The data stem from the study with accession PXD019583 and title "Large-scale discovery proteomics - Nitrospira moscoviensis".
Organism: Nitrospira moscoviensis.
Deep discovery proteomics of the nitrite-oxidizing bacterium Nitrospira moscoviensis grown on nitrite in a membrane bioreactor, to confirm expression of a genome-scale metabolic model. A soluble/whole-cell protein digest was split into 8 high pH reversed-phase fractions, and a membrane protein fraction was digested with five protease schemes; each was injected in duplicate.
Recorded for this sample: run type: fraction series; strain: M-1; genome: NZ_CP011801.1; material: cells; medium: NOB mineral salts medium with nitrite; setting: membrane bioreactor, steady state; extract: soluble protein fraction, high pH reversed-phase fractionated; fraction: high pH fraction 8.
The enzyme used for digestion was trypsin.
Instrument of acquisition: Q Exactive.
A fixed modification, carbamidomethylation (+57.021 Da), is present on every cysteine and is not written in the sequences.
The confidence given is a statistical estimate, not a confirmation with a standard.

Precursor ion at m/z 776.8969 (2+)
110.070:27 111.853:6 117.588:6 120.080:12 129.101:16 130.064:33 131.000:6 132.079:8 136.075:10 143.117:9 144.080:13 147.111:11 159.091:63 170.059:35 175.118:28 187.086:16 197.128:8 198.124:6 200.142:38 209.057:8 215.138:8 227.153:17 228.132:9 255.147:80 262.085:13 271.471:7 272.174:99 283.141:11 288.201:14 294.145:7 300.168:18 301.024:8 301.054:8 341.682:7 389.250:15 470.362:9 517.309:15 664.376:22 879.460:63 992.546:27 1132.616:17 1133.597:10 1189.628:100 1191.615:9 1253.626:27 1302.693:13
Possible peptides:
  WLGGM(ox)LTNFQTIR, probability 99%
Theoretical neutral mass: 1551.7868 Da
Mass error: -4.9 ppm
Intensity explained: 54%
Source protein: Small ribosomal subunit protein uS2 (rpsB, A0A0K2GB56)
Protein's organism: Nitrospira moscoviensis
Residues whose order the peaks leave open: W1-L2, G3-M5, T7-N8
Labelled peaks:
175.118 → y1 +R
288.201 → y2 +I
389.250 → y3 +T
517.309 → y4 +Q
664.376 → y5 +F
879.460 → y7 +TN
992.546 → y8 +L
1253.626 → y11 +GGM(ox)
300.168 → b2 +WL
1189.628 → y11-CH4SO
272.174 → a2
197.128 → internal LT-H2O
215.138 → internal LT
228.132 → internal LGG
262.085 → internal GGM(ox)
120.080 → immonium F
159.091 → immonium W